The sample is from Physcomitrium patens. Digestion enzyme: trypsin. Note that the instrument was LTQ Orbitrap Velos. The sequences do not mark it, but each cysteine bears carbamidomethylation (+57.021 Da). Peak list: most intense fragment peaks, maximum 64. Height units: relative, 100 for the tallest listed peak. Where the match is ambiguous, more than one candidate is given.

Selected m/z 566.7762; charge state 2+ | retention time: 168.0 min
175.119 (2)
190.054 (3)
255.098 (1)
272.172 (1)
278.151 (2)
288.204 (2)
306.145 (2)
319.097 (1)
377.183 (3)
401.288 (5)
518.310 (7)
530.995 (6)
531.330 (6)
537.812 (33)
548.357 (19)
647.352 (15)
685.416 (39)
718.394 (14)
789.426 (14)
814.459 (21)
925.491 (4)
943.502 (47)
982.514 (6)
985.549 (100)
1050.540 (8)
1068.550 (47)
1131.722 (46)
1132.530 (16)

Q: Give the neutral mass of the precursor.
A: It comes to 1131.538 Da, via (m/z − 1.00728) × 2.

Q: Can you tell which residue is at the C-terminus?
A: Arginine, R.

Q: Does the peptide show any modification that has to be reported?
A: Yes, namely acetylation on the N-terminus and oxidation on M1.

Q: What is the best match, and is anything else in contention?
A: (+42.01)-M(+15.99)EEHFILR
Confidence: 99%

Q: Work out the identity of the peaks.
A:
| m/z | ion |
|---|---|
| 175.119 | y1 |
| 190.054 | b1 |
| 255.098 | b2-CH4SO |
| 288.204 | y2 |
| 319.097 | b2 |
| 401.288 | y3 |
| 531.330 | y4-NH3 |
| 548.357 | y4 |
| 685.416 | y5 |
| 814.459 | y6 |
| 925.491 | y7-H2O |
| 943.502 | y7 |

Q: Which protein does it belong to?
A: TAFII55 protein conserved region domain-containing protein (LOC112291795, A0A2K1JIA7), residues 1 to 8; it is shared, with other genes numbering 1.